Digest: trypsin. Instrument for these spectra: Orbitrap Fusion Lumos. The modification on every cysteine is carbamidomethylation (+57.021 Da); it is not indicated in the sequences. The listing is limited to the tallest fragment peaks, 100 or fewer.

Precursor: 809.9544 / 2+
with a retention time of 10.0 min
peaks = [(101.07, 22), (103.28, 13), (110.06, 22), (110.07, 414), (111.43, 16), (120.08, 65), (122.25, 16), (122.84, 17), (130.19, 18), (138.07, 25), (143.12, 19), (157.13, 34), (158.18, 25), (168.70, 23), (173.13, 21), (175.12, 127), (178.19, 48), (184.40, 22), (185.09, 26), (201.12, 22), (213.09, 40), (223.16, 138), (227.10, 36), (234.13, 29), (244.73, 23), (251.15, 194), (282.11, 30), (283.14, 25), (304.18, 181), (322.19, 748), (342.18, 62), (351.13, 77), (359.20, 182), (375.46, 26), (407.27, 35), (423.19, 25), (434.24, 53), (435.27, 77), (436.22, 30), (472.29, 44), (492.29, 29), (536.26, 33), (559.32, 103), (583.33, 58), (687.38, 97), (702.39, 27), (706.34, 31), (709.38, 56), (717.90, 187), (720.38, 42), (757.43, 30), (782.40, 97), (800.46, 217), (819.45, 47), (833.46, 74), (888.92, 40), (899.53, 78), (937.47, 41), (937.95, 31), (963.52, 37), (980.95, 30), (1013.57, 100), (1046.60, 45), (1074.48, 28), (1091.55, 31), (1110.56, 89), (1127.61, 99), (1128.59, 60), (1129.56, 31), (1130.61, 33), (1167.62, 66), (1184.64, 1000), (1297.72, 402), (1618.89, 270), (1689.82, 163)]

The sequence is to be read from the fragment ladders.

Precursor neutral mass is 1617.894 Da (m/z 809.9544, charge state 2+).

y ions read from the C-terminal end; the starting point is water plus a proton (19.018):
y1 175.12: +156.10 = R
y3 359.20: +184.08 = perhaps P + S (order unknown)
y4 472.29: +113.09 = L/I
y5 559.32: +87.03 = S
y6 687.38: +128.06 = Q
y7 800.46: +113.08 = L/I
y8 899.53: +99.07 = V
y9 1013.57: +114.04 = N
y10 1127.61: +114.04 = N
y11 1184.64: +57.03 = G
y12 1297.72: +113.08 = L/I
The last y ion falls 321.18 short of MH+, which corresponds to a gap that this step does not resolve

b series, N-terminal end first, starting from the mass of a proton (1.007):
b? 322.19: +321.18 = a gap that this step does not resolve
b? 435.27: +113.08 = L/I
b? 492.29: +57.02 = G
b? 720.38: +228.09 = perhaps M + P, or N + N (order unknown)
b? 819.45: +99.07 = V

Reading, N- to C-terminus: <321.18>LGNNVLQSL<184.08>R (unresolved stretches are given as masses). Any L could be I.

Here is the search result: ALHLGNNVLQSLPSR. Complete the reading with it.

- ALH: calculated 321.180, observed 321.18
- PS: calculated 184.085, observed 184.08
Peptide mass: 1617.895 Da (calculated).

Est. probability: 99%
What each peak is: y1+ at 175.12 | y3+ at 359.20 | y4+ at 472.29 | y5+ at 559.32 | y6+ at 687.38 | y7+ at 800.46 | y8+ at 899.53 | y9+ at 1013.57 | y10+ at 1127.61 | y11+ at 1184.64 | y12+ at 1297.72 | y13++ at 717.90 | b3+ at 322.19 | b4+ at 435.27 | b5+ at 492.29 | b7+ at 720.38 | b8+ at 819.45 | y3-NH3+ at 342.18 | y11-NH3+ at 1167.62 | y13-NH3++ at 709.38 | b3-H2O+ at 304.18 | b11-NH3+ at 1130.61 | a2+ at 157.13 | precursor+ at 1618.89 | int. SL-CO at 173.13 | int. PS at 185.09 | int. SL at 201.12 | int. LH-CO at 223.16 | int. LH at 251.15 | immonium Q at 101.07 | immonium H at 110.07